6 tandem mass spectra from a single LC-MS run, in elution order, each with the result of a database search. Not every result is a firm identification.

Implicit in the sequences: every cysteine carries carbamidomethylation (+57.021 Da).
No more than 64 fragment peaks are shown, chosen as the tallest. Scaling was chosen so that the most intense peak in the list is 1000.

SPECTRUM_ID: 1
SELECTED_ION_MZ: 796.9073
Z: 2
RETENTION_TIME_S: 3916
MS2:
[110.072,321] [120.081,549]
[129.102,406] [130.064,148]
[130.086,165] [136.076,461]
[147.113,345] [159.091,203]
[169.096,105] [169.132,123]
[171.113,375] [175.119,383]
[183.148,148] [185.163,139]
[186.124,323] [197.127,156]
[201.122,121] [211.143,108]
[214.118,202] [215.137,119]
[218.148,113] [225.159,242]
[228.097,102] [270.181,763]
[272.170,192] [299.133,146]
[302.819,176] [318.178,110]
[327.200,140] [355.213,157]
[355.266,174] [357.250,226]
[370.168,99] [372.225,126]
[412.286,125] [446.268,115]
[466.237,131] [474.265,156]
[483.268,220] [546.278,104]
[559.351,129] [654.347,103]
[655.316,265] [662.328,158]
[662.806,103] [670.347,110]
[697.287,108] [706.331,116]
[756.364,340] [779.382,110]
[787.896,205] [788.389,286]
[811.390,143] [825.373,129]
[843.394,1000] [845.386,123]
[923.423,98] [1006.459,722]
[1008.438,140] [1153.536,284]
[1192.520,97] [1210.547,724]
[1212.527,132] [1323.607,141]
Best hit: none found
Measured neutral mass: 1591.800 Da

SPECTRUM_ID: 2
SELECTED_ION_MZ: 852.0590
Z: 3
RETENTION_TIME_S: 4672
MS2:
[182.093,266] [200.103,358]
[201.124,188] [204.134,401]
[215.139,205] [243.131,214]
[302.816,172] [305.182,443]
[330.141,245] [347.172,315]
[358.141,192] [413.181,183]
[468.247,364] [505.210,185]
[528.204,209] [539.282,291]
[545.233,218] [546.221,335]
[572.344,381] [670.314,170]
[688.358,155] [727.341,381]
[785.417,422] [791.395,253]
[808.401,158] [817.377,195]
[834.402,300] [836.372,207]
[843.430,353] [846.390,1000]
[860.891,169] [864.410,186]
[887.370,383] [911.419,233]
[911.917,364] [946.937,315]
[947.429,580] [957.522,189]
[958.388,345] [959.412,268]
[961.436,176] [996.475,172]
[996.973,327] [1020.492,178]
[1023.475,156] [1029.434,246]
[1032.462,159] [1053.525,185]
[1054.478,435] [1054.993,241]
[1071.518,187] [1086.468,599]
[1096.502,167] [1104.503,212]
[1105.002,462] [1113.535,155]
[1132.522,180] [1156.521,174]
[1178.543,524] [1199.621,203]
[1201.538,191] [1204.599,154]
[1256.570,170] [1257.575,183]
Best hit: unidentified
Measured neutral mass: 2553.155 Da

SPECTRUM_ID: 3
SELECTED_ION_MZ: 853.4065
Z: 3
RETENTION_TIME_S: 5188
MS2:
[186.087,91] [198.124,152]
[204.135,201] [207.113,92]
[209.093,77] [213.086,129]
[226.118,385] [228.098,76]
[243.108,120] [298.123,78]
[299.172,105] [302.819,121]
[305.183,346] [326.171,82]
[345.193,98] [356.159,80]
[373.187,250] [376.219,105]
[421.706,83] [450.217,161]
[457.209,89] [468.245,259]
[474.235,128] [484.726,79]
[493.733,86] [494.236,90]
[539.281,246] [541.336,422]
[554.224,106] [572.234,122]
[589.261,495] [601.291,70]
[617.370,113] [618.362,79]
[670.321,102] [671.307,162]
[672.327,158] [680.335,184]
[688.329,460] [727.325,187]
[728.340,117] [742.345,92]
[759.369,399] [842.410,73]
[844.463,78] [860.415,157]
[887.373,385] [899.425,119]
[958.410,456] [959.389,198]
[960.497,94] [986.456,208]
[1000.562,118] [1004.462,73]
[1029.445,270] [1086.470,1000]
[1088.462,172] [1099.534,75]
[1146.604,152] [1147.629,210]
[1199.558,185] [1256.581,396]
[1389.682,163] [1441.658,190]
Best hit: [Delta:H(2)C(2)]-QAFTDVATGSLGQGLGAACGMAYTGK 90%
Calculated monoisotopic mass: 2557.1941 Da | Precursor mass error: +1.4 ppm | Share of listed intensity explained: 68% | Measured neutral mass: 2557.198 Da
Peak annotations: {"186.087": "GQ internal", "198.124": "a2", "204.135": "y2", "209.093": "b2-NH3", "226.118": "b2", "243.108": "GQG internal", "299.172": "LGQ internal", "305.183": "y3", "345.193": "a3", "356.159": "b3-NH3", "373.187": "b3", "457.209": "b4-NH3", "468.245": "y4", "474.235": "b4", "539.281": "y5", "572.234": "b5-NH3", "589.261": "b5", "670.321": "y6", "671.307": "b6-NH3", "688.329": "b6", "742.345": "b7-NH3", "759.369": "b7", "842.410": "b8-H2O", "860.415": "b8", "887.373": "y8", "899.425": "b9-H2O", "958.410": "y9", "986.456": "b10-H2O", "1004.462": "b10", "1029.445": "y10", "1086.470": "y11", "1099.534": "b11-H2O", "1199.558": "y12", "1256.581": "y13", "1441.658": "y15"}

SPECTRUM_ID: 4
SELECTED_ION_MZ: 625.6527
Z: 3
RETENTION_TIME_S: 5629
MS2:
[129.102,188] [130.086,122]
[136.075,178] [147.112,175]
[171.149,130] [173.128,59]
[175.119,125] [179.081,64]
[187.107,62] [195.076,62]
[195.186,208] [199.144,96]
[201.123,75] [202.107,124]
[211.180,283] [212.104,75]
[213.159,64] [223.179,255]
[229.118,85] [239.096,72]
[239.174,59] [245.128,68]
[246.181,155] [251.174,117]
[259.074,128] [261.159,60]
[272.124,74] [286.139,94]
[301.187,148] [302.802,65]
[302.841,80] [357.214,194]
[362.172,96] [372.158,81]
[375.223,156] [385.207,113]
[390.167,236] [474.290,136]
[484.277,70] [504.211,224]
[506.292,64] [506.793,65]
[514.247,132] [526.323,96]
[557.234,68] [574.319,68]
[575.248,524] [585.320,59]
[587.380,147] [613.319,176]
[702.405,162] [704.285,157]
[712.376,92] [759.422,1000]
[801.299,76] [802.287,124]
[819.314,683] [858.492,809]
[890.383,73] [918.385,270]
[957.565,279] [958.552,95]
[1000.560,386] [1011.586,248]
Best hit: [Acetyl]-M[Oxidation]SINAEDVVVGDLVEVK 90%
Calculated monoisotopic mass: 1873.9343 Da | Precursor mass error: +1.1 ppm | Share of listed intensity explained: 65% | Measured neutral mass: 1873.936 Da
Peak annotations: {"129.102": "y1-H2O", "130.086": "y1-NH3", "147.112": "y1", "171.149": "VV-CO internal", "173.128": "SI-CO internal", "199.144": "VV internal", "201.123": "SI internal", "213.159": "LV internal", "229.118": "DL internal", "246.181": "y2", "259.074": "b2-H2O", "272.124": "VGD internal", "286.139": "GDL internal", "357.214": "y3-H2O", "362.172": "a3", "372.158": "b3-H2O", "375.223": "y3", "385.207": "VGDL internal", "390.167": "b3", "474.290": "y4", "504.211": "b4", "557.234": "b5-H2O", "575.248": "b5", "587.380": "y5", "702.405": "y6", "704.285": "b6", "759.422": "y7", "801.299": "b7-H2O", "802.287": "b7-NH3", "819.314": "b7", "858.492": "y8", "918.385": "b8", "957.565": "y9"}

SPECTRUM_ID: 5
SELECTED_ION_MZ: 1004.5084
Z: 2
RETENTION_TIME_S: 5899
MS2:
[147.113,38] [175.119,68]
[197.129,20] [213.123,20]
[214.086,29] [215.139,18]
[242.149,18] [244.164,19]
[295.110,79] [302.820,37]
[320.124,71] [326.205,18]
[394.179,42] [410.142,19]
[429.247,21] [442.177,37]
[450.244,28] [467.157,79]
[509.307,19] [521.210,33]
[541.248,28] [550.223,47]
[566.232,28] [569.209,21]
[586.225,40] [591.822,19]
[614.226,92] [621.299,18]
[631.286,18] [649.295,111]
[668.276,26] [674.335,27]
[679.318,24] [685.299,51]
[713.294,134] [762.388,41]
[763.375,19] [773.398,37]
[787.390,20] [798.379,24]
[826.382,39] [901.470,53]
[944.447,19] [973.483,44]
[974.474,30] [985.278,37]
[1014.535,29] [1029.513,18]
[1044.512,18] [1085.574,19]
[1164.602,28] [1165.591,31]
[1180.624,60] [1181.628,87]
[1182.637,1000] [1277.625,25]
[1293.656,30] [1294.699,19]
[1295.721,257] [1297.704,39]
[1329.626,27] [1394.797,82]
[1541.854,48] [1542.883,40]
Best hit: GDFM[Oxidation]FVIPALQVAH[Oxidation]FQR 75%; else something unlisted 25%
Measured neutral mass: 2007.002 Da
Peak annotations: {"175.119": "y1", "242.149": "LQ internal", "295.110": "FM[Oxidation] internal", "320.124": "b3", "394.179": "M[Oxidation]FV internal", "442.177": "FM[Oxidation]F internal", "450.244": "y3", "467.157": "b4", "509.307": "PALQV internal", "541.248": "FM[Oxidation]FV internal", "591.822": "y10++", "614.226": "b5", "649.295": "b6-CH4SO", "674.335": "y5", "685.299": "a6", "713.294": "b6", "773.398": "y6", "798.379": "a7", "826.382": "b7", "901.470": "y7", "1014.535": "y8", "1085.574": "y9", "1165.591": "y10-NH3", "1182.637": "y10", "1295.721": "y11", "1394.797": "y12", "1541.854": "y13"}

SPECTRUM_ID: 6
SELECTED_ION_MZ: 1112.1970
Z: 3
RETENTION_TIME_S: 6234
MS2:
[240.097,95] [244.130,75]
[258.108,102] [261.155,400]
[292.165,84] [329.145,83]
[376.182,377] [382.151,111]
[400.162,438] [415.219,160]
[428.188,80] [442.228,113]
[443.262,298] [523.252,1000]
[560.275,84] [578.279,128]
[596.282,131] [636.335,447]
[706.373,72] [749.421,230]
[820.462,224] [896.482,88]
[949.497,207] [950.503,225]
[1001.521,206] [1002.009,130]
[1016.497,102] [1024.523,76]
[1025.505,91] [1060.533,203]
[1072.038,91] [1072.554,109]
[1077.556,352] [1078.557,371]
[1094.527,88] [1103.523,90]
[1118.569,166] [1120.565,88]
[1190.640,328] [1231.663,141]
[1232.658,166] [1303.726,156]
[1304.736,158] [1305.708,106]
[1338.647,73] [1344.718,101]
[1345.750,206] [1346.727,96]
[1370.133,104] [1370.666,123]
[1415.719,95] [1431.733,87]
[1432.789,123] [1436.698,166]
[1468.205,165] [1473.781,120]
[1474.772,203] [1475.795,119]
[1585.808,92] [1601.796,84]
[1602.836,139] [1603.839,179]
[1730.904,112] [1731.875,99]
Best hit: unassigned
Measured neutral mass: 3333.569 Da

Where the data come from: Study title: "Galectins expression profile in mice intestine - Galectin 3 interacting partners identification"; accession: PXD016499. Sample origin: Mus musculus. Sample details: strain: C57BL/6; material: jejunum enterocytes. Proteolysis: trypsin. Fragment ions were generated by HCD.